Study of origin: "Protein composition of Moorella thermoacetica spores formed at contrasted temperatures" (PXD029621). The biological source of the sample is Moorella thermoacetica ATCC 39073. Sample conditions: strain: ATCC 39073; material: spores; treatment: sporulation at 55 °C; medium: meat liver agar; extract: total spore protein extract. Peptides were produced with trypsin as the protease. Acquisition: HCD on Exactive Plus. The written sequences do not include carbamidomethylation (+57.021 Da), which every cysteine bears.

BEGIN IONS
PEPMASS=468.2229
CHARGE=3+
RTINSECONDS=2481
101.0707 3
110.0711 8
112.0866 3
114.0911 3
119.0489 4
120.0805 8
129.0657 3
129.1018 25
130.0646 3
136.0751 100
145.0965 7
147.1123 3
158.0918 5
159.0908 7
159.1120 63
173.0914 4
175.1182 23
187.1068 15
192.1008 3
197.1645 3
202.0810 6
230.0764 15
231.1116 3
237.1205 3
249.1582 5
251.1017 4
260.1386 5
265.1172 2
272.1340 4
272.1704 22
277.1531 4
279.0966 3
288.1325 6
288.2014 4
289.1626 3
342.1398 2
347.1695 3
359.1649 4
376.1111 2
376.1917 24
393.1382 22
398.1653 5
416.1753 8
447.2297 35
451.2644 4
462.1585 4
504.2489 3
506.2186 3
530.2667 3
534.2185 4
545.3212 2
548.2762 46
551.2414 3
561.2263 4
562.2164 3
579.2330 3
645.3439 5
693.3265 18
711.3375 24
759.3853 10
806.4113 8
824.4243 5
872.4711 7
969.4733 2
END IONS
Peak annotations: 112.0866: immonium R-NH3, 136.0751: immonium Y, 145.0965: int(TA-CO), 158.0918: y1-NH3, 159.1120: a2, 173.0914: int(TA), 175.1182: y1, 187.1068: b2, 202.0810: int(SN), 230.0764: int(ND), 237.1205: int(YT-CO), 249.1582: int(YL-CO), 251.1017: int(DY-CO), 265.1172: int(YT), 272.1340: y2-NH3, 277.1531: int(YL), 279.0966: int(DY), 289.1626: y2, 347.1695: y6-H2O²⁺, 359.1649: y3-NH3, 376.1917: y3, 393.1382: int(NDY), 398.1653: b4-H2O, 416.1753: b4, 447.2297: y4, 506.2186: int(NDYL), 530.2667: y5-H2O, 548.2762: y5, 551.2414: a5, 561.2263: b5-H2O, 562.2164: b5-NH3, 579.2330: b5, 693.3265: y6-H2O, 711.3375: y6, 806.4113: y7-H2O, 824.4243: y7, 969.4733: y8-H2O
Likeliest peptide: SVNDYLYTASNR [99%]
Chemical formula: C60H91N17O22; Matched intensity: 76%; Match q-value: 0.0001; Residues the ladder does not order: S1-V2, N3-D4